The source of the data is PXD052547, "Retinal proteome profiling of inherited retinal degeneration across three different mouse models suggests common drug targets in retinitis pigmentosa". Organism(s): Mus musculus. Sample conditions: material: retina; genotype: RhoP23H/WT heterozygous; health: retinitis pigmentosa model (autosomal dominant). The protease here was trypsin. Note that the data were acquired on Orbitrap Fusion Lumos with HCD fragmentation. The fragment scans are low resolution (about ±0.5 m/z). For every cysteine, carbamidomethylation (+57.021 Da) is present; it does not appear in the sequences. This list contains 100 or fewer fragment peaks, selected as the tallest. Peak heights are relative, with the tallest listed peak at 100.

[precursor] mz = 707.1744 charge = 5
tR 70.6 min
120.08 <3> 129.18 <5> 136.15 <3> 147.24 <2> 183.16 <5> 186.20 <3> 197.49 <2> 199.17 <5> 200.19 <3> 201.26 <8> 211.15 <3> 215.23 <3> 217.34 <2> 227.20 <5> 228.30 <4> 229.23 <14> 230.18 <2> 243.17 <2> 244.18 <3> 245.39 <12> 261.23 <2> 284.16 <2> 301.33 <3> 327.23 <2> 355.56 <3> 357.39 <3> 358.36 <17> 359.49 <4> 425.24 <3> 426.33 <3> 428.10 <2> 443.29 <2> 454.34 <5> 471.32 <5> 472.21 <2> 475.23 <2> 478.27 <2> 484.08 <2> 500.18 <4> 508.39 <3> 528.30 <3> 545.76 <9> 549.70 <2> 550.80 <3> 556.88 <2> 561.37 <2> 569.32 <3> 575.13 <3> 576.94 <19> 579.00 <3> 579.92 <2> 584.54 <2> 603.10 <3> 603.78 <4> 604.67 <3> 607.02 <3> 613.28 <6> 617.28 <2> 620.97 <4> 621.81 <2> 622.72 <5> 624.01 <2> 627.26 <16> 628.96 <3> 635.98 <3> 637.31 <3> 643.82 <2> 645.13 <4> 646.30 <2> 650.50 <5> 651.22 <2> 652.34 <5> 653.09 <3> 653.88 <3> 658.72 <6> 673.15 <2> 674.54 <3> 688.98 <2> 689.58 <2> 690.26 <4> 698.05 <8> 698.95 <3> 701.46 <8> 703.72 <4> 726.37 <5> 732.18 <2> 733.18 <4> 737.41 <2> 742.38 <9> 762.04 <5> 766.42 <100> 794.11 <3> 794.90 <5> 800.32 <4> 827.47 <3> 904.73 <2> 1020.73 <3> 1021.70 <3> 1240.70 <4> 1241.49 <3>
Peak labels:
147.24,y1
244.18,y2
301.33,y3
561.37,y5
229.23,b2
358.36,b3
471.32,b4
201.26,a2
120.08,immonium F
136.15,immonium Y
359.49,b3 iso1
Possible peptides:
#1 IDELPEGAVKPPANKYPIFFFGTHETAFLGPK isolated at M+1 | 55%
#2 IDELPEGAVKPPAN(deam)KYPIFFFGTHETAFLGPK | 25%
#3 other | 20%
Neutral mass: 3530.836 Da (M+1 peak)